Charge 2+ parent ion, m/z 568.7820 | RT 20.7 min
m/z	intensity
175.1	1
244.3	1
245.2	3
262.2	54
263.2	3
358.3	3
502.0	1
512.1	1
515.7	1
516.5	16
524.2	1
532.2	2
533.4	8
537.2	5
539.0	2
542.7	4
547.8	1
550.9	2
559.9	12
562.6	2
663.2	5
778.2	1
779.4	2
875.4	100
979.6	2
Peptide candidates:
* [TMT6plex]-QSSMPDSR, probability 0.99
Modifications: a TMT 6/10/11-plex tag on the N-terminus
Formula: C42[13C]4H78N13[15N]O17S
Monoisotopic mass: 1135.5495 Da
From protein: A-kinase anchor protein SPHKAP (Sphkap, Q6NSW3)
Observed mass: 1135.549 Da
Stretches of unproven order: S2-M4, P5-D6
Assignments: 875.4 b6, 262.2 y2, 559.9 parent-H2O++, 663.2 b4, 245.2 y2-NH3, 358.3 b1, 779.4 y7, 175.1 y1

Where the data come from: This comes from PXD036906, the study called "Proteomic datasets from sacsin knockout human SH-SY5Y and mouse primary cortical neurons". The sample analysed here came from Mus musculus. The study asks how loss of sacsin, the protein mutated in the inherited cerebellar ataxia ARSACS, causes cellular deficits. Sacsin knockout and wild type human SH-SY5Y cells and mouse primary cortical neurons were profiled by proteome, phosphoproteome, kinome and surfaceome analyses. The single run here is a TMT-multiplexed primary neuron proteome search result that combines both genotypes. The digestion used trypsin. These are CID spectra. Fragment masses are of low resolution, good to about 0.5 m/z.